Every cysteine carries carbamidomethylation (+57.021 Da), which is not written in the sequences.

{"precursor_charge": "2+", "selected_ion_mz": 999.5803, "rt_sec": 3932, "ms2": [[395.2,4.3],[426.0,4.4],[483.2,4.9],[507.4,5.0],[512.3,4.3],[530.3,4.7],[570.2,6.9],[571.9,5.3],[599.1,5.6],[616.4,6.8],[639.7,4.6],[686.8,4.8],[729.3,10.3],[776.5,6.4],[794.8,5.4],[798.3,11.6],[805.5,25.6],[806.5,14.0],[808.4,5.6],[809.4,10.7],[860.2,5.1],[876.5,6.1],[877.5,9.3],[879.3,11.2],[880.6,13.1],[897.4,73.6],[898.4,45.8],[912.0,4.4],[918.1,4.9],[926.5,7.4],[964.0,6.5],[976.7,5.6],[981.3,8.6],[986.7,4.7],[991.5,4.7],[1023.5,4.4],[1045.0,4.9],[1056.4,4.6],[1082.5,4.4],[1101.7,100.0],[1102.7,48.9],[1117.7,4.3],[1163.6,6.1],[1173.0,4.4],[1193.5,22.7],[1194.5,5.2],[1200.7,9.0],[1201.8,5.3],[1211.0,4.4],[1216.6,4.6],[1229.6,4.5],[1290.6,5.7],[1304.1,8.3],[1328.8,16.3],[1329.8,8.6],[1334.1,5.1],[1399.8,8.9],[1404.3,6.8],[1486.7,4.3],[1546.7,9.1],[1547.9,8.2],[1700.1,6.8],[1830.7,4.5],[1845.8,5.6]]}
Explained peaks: y4 at 512.3; y7 at 805.5; y8 at 876.5; y10 at 1101.7; y11 at 1200.7; y12 at 1328.8; y13 at 1399.8; y14 at 1546.7; y18++ at 964.0; b6 at 599.1; b8 at 798.3; b9 at 897.4; b12 at 1193.5; b13 at 1290.6; b15 at 1486.7; b18 at 1845.8; b9-H2O at 879.3; b9-NH3 at 880.6; y7 iso1 at 806.5; b9 iso1 at 898.4; y10 iso1 at 1102.7; b12 iso1 at 1194.5; y11 iso1 at 1201.8; y12 iso1 at 1329.8; y14 iso1 at 1547.9
Best candidate: APPSVFAQVPQAPPVLVFK(+6.02), 99%
Calculated mass: 1997.1445 Da | Error: +0.7 ppm | Share of listed intensity explained: 68% | Bonds covered: 11 of 18 | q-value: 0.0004 | Protein's organism: Mus musculus | Residues whose order the peaks leave open: P2-V5, P10-Q11, P14-V15, L16-F18

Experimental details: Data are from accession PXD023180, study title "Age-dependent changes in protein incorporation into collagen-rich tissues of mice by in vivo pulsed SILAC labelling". The sample comes from Mus musculus. Experimental condition: treatment: pulsed SILAC heavy lysine diet. Proteolysis was carried out with trypsin. Fragmentation by CID. Fragment masses are of low resolution, good to about 0.5 m/z.